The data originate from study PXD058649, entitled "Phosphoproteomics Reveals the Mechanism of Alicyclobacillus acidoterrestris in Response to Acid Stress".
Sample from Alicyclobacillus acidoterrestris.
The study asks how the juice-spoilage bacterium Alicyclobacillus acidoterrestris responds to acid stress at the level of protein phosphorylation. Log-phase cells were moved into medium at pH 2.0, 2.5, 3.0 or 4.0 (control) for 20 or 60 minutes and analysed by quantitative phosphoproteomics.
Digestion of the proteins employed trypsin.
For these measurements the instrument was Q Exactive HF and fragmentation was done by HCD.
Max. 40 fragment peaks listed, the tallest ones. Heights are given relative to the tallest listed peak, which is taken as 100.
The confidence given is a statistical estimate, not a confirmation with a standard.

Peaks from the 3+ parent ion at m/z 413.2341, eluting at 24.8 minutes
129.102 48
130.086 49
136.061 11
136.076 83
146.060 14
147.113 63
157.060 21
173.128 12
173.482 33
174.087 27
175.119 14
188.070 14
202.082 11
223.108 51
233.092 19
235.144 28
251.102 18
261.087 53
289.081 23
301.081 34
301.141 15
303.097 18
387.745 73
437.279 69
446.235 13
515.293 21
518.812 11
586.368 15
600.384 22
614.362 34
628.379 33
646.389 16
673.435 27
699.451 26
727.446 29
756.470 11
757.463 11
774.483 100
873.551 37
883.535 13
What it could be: {"NSYVTVRSAIK": "99%"}
Monoisotopic mass: 1236.6826 Da; Error: -1.7 ppm; Intensity explained: 58%; Cleavages seen: 5 of 10; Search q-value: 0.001; Protein's organism: Alicyclobacillus acidoterrestris
Fragment assignments: y1-H2O 129.102, y1-NH3 130.086, Y immonium 136.076, y1 147.113, a2 174.087, b2 202.082, internal SY-CO 223.108, internal SY-H2O 233.092, internal SY 251.102, y7++ 387.745, y8++ 437.279, y9++ 518.812, y6 673.435, y7-H2O 756.470, y7-NH3 757.463, y7 774.483, y8 873.551